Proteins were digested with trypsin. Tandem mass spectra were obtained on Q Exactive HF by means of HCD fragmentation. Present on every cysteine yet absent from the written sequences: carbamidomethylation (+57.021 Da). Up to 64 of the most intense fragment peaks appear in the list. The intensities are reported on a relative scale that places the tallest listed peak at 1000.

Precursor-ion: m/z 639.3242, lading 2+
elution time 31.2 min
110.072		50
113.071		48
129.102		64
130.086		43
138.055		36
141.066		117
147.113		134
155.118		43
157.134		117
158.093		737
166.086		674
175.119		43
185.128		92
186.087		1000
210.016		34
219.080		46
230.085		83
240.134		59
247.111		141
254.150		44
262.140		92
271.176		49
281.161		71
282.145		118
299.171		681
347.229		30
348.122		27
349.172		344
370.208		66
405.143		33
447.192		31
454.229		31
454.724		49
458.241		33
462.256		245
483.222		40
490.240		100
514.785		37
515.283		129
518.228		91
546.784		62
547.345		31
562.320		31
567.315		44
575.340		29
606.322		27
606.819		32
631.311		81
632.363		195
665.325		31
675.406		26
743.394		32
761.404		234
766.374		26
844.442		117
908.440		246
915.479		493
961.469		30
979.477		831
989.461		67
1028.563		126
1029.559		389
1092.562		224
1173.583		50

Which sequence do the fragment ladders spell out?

Since the precursor at m/z 639.3242 has charge 2+, its neutral mass is 1276.634 Da.

y ladder (C-terminus first), start = water + proton (19.018):
y1 147.113: +128.095 = K
y2 262.140: +115.027 = D
y3 349.172: +87.032 = S
y4 462.256: +113.084 = L/I
y5 575.340: +113.084 = L/I
y6 632.363: +57.023 = G
y7 761.404: +129.041 = E
y8 908.440: +147.036 = M(+15.99)
y9 979.477: +71.037 = A
y10 1092.562: +113.085 = L/I
Last y ion to whole peptide (MH+): 185.08 = a gap that fits A + N, or G + Q (order open)

b series from the N-terminal end, starting value H+ (1.007):
b2 186.087: +185.080 = a gap that fits A + N, or G + Q (order open)
b3 299.171: +113.084 = L/I
b4 370.208: +71.037 = A

From these steps alone: [185.080 Da]LAM(ox)EGLLSDK. L is written for L/I.

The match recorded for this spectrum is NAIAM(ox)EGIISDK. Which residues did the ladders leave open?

185.080: NA, 185.080 by calculation
The peptide's calculated mass is 1276.633 Da.

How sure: firm
Marked peaks: 186.087 = b2; 979.477 = y9; 158.093 = a2; 299.171 = b3; 915.479 = y9-CH4SO; 349.172 = y3; 908.440 = y8; 462.256 = y4; 761.404 = y7; 1092.562 = y10; 632.363 = y6; 147.113 = y1; 1028.563 = y10-CH4SO; 282.145 = b3-NH3; 157.134 = internal AI-CO; 844.442 = y8-CH4SO; 490.240 = y9^2; 262.140 = y2; 185.128 = internal AI; 281.161 = b3-H2O; 370.208 = b4; 129.102 = y1-H2O; 546.784 = y10^2; 454.724 = y8^2; 271.176 = a3; 219.080 = internal AM(ox); 130.086 = y1-NH3; 514.785 = y10-CH4SO^2; 405.143 = internal AM(ox)EG; 458.241 = y9-CH4SO^2; 743.394 = y7-H2O; 447.192 = internal M(ox)EGI; 961.469 = y9-H2O; 575.340 = y5; 348.122 = internal AM(ox)E